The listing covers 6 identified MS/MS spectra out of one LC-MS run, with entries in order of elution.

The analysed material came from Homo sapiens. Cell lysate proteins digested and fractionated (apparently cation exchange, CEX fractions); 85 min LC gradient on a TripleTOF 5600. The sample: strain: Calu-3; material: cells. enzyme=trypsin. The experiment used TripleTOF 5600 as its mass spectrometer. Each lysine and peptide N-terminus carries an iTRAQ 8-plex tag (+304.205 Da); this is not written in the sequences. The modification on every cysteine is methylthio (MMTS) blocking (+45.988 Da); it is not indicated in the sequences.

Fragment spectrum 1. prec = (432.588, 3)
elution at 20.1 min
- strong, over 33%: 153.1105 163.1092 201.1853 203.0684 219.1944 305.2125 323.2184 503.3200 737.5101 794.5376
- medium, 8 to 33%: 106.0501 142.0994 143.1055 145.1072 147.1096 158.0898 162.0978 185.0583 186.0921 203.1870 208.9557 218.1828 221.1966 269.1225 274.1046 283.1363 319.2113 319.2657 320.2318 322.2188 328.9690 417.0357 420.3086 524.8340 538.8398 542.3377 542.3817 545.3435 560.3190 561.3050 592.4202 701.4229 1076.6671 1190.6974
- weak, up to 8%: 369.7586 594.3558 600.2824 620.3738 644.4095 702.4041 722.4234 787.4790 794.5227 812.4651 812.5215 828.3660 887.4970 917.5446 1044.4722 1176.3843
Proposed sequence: KGPNANS
P(correct): 0.98
Could also be: none
What each peak is:
  106.0501 y1
  737.5101 b1
  794.5376 b2
  503.3200 b4++
  1076.6671 b5
  538.8398 b5++
  1190.6974 b6
  203.0684 y2-NH3
  274.1046 y3-NH3
  269.1225 internal GPN
  305.2125 tag ion

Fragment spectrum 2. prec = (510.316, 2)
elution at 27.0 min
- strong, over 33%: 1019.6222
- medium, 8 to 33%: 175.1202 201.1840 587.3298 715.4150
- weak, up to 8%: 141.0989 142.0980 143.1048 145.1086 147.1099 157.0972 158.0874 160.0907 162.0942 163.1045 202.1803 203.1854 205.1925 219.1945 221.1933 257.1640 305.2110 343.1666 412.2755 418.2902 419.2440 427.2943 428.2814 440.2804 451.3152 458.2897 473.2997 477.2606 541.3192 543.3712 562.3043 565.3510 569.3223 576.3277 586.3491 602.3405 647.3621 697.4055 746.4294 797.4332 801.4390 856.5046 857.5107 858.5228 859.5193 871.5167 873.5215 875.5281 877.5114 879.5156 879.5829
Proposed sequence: GDVAVVR
P(correct): 0.90
Could also be: none
What each peak is:
  175.1202 y1
  543.3712 y5
  477.2606 b2
  576.3277 b3
  647.3621 b4
  746.4294 b5
  257.1640 y2-NH3
  305.2110 tag ion

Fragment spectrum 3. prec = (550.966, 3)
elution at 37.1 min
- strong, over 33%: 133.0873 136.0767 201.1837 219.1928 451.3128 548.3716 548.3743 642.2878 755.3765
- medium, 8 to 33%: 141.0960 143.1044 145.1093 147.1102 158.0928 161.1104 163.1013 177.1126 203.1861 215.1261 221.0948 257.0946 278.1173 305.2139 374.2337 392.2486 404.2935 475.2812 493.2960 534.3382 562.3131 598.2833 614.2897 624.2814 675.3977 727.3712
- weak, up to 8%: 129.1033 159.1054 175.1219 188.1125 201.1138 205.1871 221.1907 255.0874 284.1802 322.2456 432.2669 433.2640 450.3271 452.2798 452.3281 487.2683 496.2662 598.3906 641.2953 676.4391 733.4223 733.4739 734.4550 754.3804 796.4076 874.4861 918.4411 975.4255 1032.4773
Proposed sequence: STCIYGGAPK
P(correct): 0.99
Could also be: none
What each peak is:
  451.3128 y1
  548.3716 y2
  676.4391 y4
  392.2486 b1
  493.2960 b2
  642.2878 b3
  755.3765 b4
  918.4411 b5
  1032.4773 b7
  475.2812 b2-H2O
  624.2814 b3-H2O
  614.2897 a3
  221.0948 internal YG
  278.1173 internal YGG
  136.0767 Imm-Y
  305.2139 tag ion

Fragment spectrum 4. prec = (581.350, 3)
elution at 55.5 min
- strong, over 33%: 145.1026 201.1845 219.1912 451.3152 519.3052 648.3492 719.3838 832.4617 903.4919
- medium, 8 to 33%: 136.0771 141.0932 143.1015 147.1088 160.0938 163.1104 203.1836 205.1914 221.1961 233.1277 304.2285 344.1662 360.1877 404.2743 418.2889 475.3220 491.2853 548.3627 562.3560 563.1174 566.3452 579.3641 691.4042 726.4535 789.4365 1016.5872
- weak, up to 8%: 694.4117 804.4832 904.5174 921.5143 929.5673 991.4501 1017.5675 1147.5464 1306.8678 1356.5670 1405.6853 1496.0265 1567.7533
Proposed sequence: VDEAIALFQK
P(correct): 0.99
Could also be: none
What each peak is:
  451.3152 y1
  579.3641 y2
  726.4535 y3
  404.2743 b1
  519.3052 b2
  648.3492 b3
  719.3838 b4
  832.4617 b5
  903.4919 b6
  1016.5872 b7
  562.3560 y2-NH3

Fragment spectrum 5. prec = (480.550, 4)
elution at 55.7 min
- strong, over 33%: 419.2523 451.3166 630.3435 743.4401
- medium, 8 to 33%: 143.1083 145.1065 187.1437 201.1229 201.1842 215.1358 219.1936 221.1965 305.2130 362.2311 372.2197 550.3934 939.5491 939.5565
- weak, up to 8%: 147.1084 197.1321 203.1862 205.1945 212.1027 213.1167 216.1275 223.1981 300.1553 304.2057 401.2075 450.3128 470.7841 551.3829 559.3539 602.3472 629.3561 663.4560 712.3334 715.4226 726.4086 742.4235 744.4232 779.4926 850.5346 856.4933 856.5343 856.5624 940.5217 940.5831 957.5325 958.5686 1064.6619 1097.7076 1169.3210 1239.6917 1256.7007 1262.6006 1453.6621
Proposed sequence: GGPNIITLADIVK
P(correct): 0.99
Could also be: none
What each peak is:
  451.3166 y1
  550.3934 y2
  779.4926 y12++
  362.2311 b1
  419.2523 b2
  630.3435 b4
  743.4401 b5
  856.5343 b6
  1256.7007 b10
  726.4086 b5-NH3
  939.5565 b7-H2O
  940.5217 b7-NH3
  1239.6917 b10-NH3
  212.1027 internal PN
  300.1553 internal LAD
  305.2130 tag ion

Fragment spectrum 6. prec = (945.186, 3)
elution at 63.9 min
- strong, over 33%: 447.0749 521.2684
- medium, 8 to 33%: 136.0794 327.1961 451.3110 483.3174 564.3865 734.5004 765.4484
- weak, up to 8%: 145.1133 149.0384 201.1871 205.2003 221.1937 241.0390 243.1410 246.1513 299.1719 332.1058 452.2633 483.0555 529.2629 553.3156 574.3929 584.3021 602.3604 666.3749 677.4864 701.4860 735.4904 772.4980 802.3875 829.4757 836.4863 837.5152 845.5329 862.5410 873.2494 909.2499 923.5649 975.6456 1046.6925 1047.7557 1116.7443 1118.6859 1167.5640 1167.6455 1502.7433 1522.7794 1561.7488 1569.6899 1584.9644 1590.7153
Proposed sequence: M(+15.99)TLVASEDYGDTLAAIQGLLK
P(correct): 0.90
Could also be: none
What each peak is:
  451.3110 y1
  677.4864 y3
  734.5004 y4
  975.6456 y6
  1046.6925 y7
  666.3749 b3
  765.4484 b4
  836.4863 b5
  1167.5640 b8
  845.5329 y5-NH3